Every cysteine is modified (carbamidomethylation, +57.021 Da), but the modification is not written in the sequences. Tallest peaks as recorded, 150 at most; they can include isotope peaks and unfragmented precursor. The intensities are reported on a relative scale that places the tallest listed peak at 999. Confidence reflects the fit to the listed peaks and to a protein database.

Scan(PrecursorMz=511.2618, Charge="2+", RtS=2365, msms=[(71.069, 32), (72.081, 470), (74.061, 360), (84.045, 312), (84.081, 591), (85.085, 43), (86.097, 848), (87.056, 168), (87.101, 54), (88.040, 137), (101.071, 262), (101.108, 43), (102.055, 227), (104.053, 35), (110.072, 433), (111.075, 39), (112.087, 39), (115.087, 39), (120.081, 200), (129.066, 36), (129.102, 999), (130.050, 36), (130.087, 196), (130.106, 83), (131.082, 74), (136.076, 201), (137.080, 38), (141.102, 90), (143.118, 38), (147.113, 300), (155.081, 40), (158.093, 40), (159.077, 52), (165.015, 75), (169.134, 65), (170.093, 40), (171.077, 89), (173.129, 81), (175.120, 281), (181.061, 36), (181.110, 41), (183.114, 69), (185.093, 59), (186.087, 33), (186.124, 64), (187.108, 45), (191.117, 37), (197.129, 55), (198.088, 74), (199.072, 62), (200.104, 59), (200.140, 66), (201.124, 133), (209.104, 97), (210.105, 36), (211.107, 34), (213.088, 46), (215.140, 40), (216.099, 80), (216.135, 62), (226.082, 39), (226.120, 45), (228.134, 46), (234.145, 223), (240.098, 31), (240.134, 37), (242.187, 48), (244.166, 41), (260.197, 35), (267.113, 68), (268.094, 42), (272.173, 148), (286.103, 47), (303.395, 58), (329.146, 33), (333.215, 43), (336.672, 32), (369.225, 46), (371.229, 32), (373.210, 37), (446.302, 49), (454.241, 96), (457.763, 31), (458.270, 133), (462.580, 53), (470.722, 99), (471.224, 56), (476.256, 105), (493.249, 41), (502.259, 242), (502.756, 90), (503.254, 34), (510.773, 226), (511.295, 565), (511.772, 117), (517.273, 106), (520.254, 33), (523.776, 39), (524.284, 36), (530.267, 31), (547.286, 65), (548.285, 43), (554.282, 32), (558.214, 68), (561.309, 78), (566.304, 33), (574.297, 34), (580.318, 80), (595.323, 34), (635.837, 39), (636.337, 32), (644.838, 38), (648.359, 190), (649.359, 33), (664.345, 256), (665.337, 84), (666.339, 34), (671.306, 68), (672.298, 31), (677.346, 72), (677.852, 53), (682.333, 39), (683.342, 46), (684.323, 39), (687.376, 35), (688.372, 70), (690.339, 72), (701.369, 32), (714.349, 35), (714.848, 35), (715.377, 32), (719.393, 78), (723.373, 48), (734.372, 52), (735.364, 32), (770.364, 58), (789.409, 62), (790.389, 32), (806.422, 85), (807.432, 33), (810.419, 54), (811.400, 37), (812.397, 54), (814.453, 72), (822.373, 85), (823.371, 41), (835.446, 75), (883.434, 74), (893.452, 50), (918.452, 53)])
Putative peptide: QSSASDLVSK (firm)
Elemental formula: C41H72N12O18
Calculated monoisotopic mass: 1020.5088 Da
Cleavages seen: 8 of 9
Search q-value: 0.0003
Species: Homo sapiens
Order taken from the database: S5-D6
Peak assignments:
72.081  Imm-V
84.045  Imm-Q-NH3
84.081  Imm-K-NH3
85.085  Imm-K-NH3 13C
86.097  Imm-L/I
87.101  Imm-L/I 13C
88.040  Imm-D
101.071  a1
101.108  Imm-K
129.102  y1-H2O
130.087  y1-NH3
130.106  y1-H2O 13C
147.113  y1
198.088  b2-H2O
199.072  b2-NH3
216.099  b2
216.135  y2-H2O
234.145  y2
286.103  b3-NH3
333.215  y3
446.302  y4
502.259  precursor-H2O++
502.756  precursor-H2O++ 13C
503.254  precursor-H2O++ 13C2
558.214  b6-H2O
648.359  y6
649.359  y6 13C
671.306  b7-H2O
719.393  y7
770.364  b8-H2O
789.409  y8-NH3
806.422  y8
807.432  y8 13C
893.452  y9

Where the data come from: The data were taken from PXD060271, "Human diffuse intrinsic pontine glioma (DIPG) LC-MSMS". Species sampled: Homo sapiens. Sample conditions: material: cells; extract: anti-Flag immunoprecipitation. Enzymatic digestion was performed using trypsin. The fragmentation method was HCD, and the measurements were made on Q Exactive HF.